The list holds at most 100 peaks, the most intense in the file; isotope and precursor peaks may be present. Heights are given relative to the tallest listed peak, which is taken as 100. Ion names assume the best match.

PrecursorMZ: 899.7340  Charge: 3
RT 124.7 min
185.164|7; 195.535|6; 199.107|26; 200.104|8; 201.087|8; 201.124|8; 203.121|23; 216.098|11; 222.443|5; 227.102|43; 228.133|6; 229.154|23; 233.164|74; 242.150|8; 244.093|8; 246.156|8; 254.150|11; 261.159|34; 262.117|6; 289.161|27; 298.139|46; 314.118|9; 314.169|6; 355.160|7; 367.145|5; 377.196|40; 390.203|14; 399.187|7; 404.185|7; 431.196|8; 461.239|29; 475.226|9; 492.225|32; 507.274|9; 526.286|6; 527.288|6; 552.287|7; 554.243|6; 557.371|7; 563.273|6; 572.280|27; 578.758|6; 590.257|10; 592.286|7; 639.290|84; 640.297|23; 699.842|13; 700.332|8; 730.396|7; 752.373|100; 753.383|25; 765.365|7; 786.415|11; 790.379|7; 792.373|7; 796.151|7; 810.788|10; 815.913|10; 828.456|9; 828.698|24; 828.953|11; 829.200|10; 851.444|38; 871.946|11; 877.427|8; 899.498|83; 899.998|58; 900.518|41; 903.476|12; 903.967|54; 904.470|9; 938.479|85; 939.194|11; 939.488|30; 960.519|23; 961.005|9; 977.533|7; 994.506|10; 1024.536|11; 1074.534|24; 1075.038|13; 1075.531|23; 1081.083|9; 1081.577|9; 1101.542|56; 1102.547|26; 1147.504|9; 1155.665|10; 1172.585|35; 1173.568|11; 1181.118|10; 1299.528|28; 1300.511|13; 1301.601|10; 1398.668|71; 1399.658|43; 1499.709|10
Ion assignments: internal TP 199.11, internal EA 201.09, internal NT 216.10, internal PE 227.10, a2 233.16, y2 246.16, b2 261.16, internal FN 262.12, internal PEA 298.14, internal IEA 314.17, y3 377.20, b3 390.20, internal TPEA 399.19, b4 461.24, y4 492.23, b5 592.29, y5 639.29, y5 isotope 640.30, y12++ 699.84, y6 752.37, y7 851.44, y8 938.48, y8 isotope 939.49, y9 1101.54, y9 isotope 1102.55, y10 1172.59, b11 1299.53, y11 1301.60, y12 1398.67, y13 1499.71
Likeliest peptide: FIEAMDDDFNTPEAYSVLFDMAR (prob. 0.99)
Modifications: none | Chemical formula: C120H173N27O40S2 | Mass error: +1.0 ppm | Bonds covered: 16 of 22 | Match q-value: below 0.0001 | From protein: Cysteine--tRNA ligase (cysS, Q8XCT9) | Taxon: Escherichia coli | Precursor neutral mass: 2696.180 Da | Residues the ladder does not order: F1-I2, D6-N10, A22-R23

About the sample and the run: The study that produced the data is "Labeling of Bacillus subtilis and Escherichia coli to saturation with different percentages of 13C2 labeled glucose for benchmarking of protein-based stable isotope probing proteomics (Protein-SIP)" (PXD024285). Species listed for the study: Escherichia coli and Bacillus subtilis subsp. subtilis 6051-HGW. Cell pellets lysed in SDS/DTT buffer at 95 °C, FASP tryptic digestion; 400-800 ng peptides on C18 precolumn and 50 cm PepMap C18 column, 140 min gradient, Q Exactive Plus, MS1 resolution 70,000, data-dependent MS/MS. Recorded for this sample: strain: K12; material: cells; medium: M9 minimal medium with glucose; treatment: glucose-2-13C labeling; dose: 0% 13C2 glucose (natural abundance). Enzymatic digestion was performed using trypsin. Fragment spectra were generated by HCD and measured on Q Exactive Plus.